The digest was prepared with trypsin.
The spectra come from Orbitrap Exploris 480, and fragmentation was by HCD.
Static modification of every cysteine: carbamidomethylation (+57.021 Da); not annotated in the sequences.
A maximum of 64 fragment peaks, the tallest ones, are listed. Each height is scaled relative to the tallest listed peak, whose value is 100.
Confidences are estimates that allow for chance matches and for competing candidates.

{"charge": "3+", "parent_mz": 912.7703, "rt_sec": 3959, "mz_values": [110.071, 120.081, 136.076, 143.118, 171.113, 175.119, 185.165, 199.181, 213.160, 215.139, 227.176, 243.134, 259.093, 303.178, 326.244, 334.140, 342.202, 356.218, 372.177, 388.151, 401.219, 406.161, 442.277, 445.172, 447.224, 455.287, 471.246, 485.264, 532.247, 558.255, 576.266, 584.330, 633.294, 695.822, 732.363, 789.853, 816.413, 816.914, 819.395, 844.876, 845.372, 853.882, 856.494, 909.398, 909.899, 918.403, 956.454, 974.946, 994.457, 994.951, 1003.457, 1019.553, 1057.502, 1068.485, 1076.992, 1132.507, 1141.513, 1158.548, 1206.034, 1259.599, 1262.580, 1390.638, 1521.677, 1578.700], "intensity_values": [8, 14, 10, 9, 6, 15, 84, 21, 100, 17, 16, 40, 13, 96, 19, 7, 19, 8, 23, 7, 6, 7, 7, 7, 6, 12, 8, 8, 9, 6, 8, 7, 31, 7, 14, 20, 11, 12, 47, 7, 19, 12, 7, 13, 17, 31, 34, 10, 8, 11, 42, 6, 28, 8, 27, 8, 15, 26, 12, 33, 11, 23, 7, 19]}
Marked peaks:
- imm. H, 110.071
- imm. F, 120.081
- int. GI-CO, 143.118
- int. GI, 171.113
- y1, 175.119
- a2, 185.165
- int. LL-CO, 199.181
- b2, 213.160
- int. LE-CO, 215.139
- int. LL, 227.176
- int. LE, 243.134
- int. EE, 259.093
- y2, 303.178
- b3, 326.244
- int. EFG, 334.140
- int. LLE, 356.218
- int. LEE, 372.177
- int. EEF-H2O, 388.151
- int. EEF, 406.161
- int. EFGI, 447.224
- b4, 455.287
- int. LLEE, 485.264
- y4, 532.247
- b5, 584.330
- y5, 633.294
- y12²⁺, 695.822
- y6, 732.363
- y14²⁺, 789.853
- y7, 819.395
- y15-H2O²⁺, 844.876
- y15-NH3²⁺, 845.372
- y15²⁺, 853.882
- y16-H2O²⁺, 909.398
- y16-NH3²⁺, 909.899
- y16²⁺, 918.403
- y8, 956.454
- y17²⁺, 974.946
- b18-NH3²⁺, 994.457
- y18-NH3²⁺, 994.951
- y18²⁺, 1003.457
- y9, 1057.502
- y19-NH3²⁺, 1068.485
- y19²⁺, 1076.992
- y20-H2O²⁺, 1132.507
- y20²⁺, 1141.513
- y10, 1158.548
- y21²⁺, 1206.034
- y11, 1259.599
- y22²⁺, 1262.580
- y12, 1390.638
- y13, 1521.677
- y14, 1578.700
Peptide call: VLLEEFGIEQGMMTTTHSVTNDQR
P(correct): 0.99
Other possibilities: none in contention
Chemical formula: C115H186N32O41S2
Calculated mass: 2735.2895 Da
Matched intensity: 91%
Bond coverage: 21 of 23